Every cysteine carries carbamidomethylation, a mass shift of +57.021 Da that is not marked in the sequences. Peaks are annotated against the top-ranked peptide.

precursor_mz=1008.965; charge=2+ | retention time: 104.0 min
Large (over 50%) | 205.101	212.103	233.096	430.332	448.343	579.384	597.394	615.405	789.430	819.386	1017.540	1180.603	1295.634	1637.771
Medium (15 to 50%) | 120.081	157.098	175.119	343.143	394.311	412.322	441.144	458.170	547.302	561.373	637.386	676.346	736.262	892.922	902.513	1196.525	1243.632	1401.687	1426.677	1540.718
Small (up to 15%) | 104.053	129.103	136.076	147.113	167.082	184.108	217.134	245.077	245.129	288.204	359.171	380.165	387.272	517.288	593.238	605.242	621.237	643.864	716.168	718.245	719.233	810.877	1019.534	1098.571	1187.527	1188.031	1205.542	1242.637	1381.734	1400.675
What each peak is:
- y(1), 175.119
- y(2), 288.204
- y(3), 387.272
- y(4), 547.302
- y(5), 676.346
- y(6), 789.430
- y(7), 902.513
- y(8), 1017.540
- y(9), 1180.603
- y(10), 1295.634
- y(11), 1426.677
- y(12), 1540.718
- y(13), 1637.771
- y(13)^2+, 819.386
- y(14)^2+, 892.922
- b(2), 233.096
- b(3), 380.165
- y(13)-NH3^2+, 810.877
- a(2), 205.101
- internal-PN-CO, 184.108
- internal-PN, 212.103
- internal-FP-CO, 217.134
- internal-FP, 245.129
- internal-PNM, 343.143
- internal-FPN, 359.171
- internal-PNMD, 458.170
- internal-PNMDY, 621.237
- internal-PNMDYD, 736.262
- imm M, 104.053
- imm F, 120.081
- imm Y, 136.076
Shortlist: {"TMFPNMDYDIIECVLR": "very high, 99%"}
Modified residues: only the fixed ones
Share of listed intensity explained: 60%
Cleavages seen: 14 of 15
Protein's organism: Homo sapiens
Measured neutral mass: 2015.915 Da
Order taken from the database: T1-M2

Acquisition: The sample originates from Homo sapiens. Sample details: material: kidney tissue; method: LC-MS/MS, Q Exactive HF. Digestion of the proteins employed trypsin. Fragmentation method: HCD.